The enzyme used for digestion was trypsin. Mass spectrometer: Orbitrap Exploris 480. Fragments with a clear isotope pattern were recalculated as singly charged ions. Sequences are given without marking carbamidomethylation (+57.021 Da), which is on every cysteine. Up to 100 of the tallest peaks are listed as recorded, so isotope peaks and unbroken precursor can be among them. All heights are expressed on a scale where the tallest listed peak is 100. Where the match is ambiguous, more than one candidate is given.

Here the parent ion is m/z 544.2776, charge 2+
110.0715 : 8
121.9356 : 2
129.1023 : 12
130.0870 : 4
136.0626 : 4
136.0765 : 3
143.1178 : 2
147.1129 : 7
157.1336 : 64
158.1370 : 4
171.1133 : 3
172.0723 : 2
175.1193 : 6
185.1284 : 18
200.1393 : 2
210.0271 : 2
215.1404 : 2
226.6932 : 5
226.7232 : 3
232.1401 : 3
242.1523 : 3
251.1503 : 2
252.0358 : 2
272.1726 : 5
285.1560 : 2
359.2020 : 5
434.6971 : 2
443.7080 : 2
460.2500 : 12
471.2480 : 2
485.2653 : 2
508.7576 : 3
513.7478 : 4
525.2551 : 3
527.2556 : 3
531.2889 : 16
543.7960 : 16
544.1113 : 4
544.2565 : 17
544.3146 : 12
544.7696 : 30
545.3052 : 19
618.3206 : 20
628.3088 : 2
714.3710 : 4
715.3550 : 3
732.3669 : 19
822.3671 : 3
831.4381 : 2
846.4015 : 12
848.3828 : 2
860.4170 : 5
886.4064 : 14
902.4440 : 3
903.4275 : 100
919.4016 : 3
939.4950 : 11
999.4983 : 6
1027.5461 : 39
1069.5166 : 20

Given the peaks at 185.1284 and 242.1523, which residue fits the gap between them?
For a gap of 57.0239, the match is glycine (G), with residue mass 57.0215.

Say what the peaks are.
175.1193	y_1+
272.1726	y_2+
359.2020	y_3+
460.2500	y_4+
531.2889	y_5+
618.3206	y_6+
732.3669	y_7+
846.4015	y_8+
903.4275	y_9+
508.7576	y_10++
185.1284	b_2+
242.1523	b_3+
628.3088	b_7+
886.4064	y_9-NH3+
443.7080	y_9-NH3++
999.4983	y_10-NH3+
157.1336	a_2+
143.1178	IG-CO internal
171.1133	IG internal
172.0723	GN internal
285.1560	IGN internal
158.1370	a_2+ 13C

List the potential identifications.
- AIGNNSATSPR [99%]

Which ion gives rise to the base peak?
It is y_9+ at m/z 903.4275: the last 9 residues (GNNSATSPR), charge 1+.

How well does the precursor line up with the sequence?
That is an error of -1.0 ppm, since the calculated m/z is 544.2782.

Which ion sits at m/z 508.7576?
The peak at m/z 508.7576 is assigned to y_10++, which represents the last 10 residues (IGNNSATSPR), charge 2+.